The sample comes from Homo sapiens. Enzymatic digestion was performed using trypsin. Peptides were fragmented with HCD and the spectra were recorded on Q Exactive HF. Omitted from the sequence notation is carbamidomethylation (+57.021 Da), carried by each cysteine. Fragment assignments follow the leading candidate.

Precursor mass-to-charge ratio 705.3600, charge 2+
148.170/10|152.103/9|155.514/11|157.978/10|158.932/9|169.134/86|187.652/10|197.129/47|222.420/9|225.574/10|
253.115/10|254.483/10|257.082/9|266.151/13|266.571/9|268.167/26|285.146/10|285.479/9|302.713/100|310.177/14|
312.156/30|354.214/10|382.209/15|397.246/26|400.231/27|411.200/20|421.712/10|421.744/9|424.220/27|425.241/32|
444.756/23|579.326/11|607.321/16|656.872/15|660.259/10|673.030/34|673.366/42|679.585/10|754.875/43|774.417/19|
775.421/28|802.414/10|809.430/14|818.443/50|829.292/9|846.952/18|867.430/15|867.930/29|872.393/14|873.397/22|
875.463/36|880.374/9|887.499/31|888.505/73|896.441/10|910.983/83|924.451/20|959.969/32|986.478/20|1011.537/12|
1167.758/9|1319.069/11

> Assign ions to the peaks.
310.177: y2, 424.220: y3, 872.393: y7, 312.156: b3, 425.241: b4, 774.417: y7-H3PO4, 887.499: y8-H3PO4, 397.246: a4

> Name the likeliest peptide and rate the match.
#1 [Gln->pyro-Glu]-QSLLLS[Phospho]PALNYK, very strong, 99%

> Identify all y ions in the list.
y2, y3 and y7.

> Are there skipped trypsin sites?
None.

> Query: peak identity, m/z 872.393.
m/z 872.393 represents y7, namely the last 7 residues (SPALNYK), charge 1+.

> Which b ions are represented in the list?
b3 and b4.